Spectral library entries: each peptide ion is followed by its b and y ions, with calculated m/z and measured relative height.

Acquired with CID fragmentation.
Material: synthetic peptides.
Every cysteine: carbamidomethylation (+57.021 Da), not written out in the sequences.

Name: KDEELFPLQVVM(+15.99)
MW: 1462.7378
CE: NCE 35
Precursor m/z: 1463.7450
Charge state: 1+
#mz,Relative intensity,assignment
702.39,1000,y_6+
1199.63,714,b_10+
762.37,619,b_6+
1298.70,524,b_11+
1100.56,428,b_9+
972.50,381,b_8+
849.45,238,y_7+
615.30,95,b_5+
492.25,48,y_4+
859.42,48,b_7+
962.54,48,y_8+

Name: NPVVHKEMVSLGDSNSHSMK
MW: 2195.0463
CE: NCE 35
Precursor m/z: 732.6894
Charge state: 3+
#mz,Relative intensity,assignment
962.40,1000,y_9+
893.91,844,y_16++
943.45,844,y_17++
703.86,689,b_13++
696.82,533,y_13++
617.83,444,b_11++
825.38,444,y_15++
992.98,444,y_18++
703.32,378,y_6+
905.38,333,y_8+
1162.52,289,y_11+
804.44,267,b_7+
646.34,244,b_12++
790.35,244,y_7+
1025.48,244,b_19++
631.30,222,y_12++
675.39,222,b_6+
517.78,200,b_9++
561.29,200,b_10++
1034.55,200,b_9+
538.25,178,y_10++
547.30,178,b_5+
1075.48,178,y_10+
589.28,156,y_5+
916.44,156,b_17++
410.24,133,b_4+
581.76,133,y_11++
847.91,133,b_16++
935.48,133,b_8+
959.96,133,b_18++
311.17,111,b_3+
502.24,111,y_4+
365.19,89,y_3+
481.70,89,y_9++
747.37,89,b_14++
395.68,67,y_7++
468.24,67,b_8++
761.34,67,y_14++
1041.51,67,y_19++
453.19,44,y_8++
1121.58,44,b_10+
1261.58,44,y_12+
352.16,22,y_6++

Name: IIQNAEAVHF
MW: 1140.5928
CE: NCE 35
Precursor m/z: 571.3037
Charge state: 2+
#mz,Relative intensity,assignment
458.22,1000,y_8++
915.43,900,y_8+
787.37,720,y_7+
602.29,510,y_5+
303.15,470,y_2+
473.25,450,y_4+
839.46,330,b_8+
227.18,270,b_2+
540.31,260,b_5+
673.33,240,y_6+
514.76,230,y_9++
355.23,210,b_3+
488.76,200,b_9++
669.36,160,b_6+
402.21,130,y_3+
469.28,80,b_4+
740.39,60,b_7+
1028.52,30,y_9+
337.17,20,y_6++
976.52,20,b_9+

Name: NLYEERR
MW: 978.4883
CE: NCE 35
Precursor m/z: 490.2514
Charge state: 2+
#mz,Relative intensity,assignment
331.22,1000,y_2+
175.12,350,y_1+
391.20,300,b_3+
805.38,300,b_6+
460.26,280,y_3+
649.28,240,b_5+
376.69,210,y_5++
433.23,210,y_6++
228.13,160,b_2+
520.24,160,b_4+
752.37,160,y_5+
589.31,80,y_4+
295.16,20,y_4++

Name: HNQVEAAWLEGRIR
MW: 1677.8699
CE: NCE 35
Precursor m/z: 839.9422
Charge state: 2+
#mz,Relative intensity,assignment
771.41,1000,y_13++
1071.61,895,y_9+
501.33,842,y_4+
1178.56,737,b_10+
608.28,421,b_5+
750.35,368,b_7+
1504.77,368,b_13+
479.24,316,b_4+
714.39,316,y_12++
929.53,263,y_7+
679.32,211,b_6+
936.43,211,b_8+
1000.57,211,y_8+
1200.65,211,y_10+
1427.78,211,y_12+
252.11,158,b_2+
536.31,158,y_9++
589.78,158,b_10++
696.34,158,b_12++
743.45,158,y_6+
1049.52,158,b_9+
1299.72,158,y_11+
1391.68,158,b_12+
288.20,105,y_2+
380.17,105,b_3+
444.30,105,y_3+
630.37,105,y_5+
650.36,105,y_11++
752.89,105,b_13++

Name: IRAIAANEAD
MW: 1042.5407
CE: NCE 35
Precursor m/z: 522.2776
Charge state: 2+
#mz,Relative intensity,assignment
455.76,1000,b_9++
420.24,360,b_8++
839.47,260,b_8+
596.39,180,b_6+
454.31,170,b_4+
448.17,120,y_4+
590.24,90,y_6+
710.43,90,b_7+
205.08,60,y_2+
910.51,40,b_9+
334.12,30,y_3+
341.23,30,b_3+
465.74,30,y_9++
774.36,30,y_8+
270.19,20,b_2+
355.72,20,b_7++
703.33,20,y_7+

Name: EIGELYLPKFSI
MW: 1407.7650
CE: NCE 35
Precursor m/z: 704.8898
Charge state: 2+
#mz,Relative intensity,assignment
591.35,1000,y_5+
818.43,400,b_7+
867.50,400,y_7+
980.58,170,y_8+
639.34,130,b_11++
542.28,110,b_5+
494.30,90,y_4+
1166.65,90,y_10+
243.13,70,b_2+
300.16,70,b_3+
1190.65,60,b_10+
429.20,50,b_4+
555.32,40,y_9++
640.37,40,y_11++
366.20,30,y_3+
583.83,30,y_10++
1277.68,30,b_11+
219.13,20,y_2+
434.25,20,y_7++
595.83,20,b_10++
915.48,20,b_8+
1043.58,20,b_9+
1109.62,20,y_9+

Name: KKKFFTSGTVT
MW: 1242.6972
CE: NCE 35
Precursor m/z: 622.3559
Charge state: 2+
#mz,Relative intensity,assignment
562.83,1000,b_10++
513.29,90,b_9++
558.31,50,y_10++
532.36,40,b_4+
679.43,40,b_5+
987.51,40,y_9+
464.24,30,y_5+
780.48,30,b_6+
1025.58,30,b_9+
1115.61,30,y_10+
257.20,20,b_2+
385.29,20,b_3+
565.28,20,y_6+
712.35,20,y_7+
859.42,20,y_8+
867.51,20,b_7+
924.53,10,b_8+
1124.65,10,b_10+

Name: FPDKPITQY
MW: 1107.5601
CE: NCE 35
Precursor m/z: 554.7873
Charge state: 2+
#mz,Relative intensity,assignment
481.25,1000,y_8++
464.25,460,b_8++
864.45,310,y_7+
698.39,270,b_6+
799.43,250,b_7+
927.49,230,b_8+
293.16,110,b_5++
488.25,110,b_4+
411.19,100,y_3+
621.32,100,y_5+
961.50,100,y_8+
245.13,80,b_2+
182.08,70,y_1+
310.14,70,y_2+
360.16,60,b_3+
432.73,60,y_7++
749.42,60,y_6+
524.27,40,y_4+
400.22,30,b_7++

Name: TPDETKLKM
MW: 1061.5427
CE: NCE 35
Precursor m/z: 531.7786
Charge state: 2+
#mz,Relative intensity,assignment
457.25,1000,b_8++
481.25,800,y_8++
432.73,267,y_7++
864.45,200,y_7+
620.38,133,y_5+
749.42,133,y_6+
785.40,133,b_7+
278.15,67,y_2+
391.24,67,y_3+
443.18,67,b_4+
672.32,67,b_6+
913.50,67,b_8+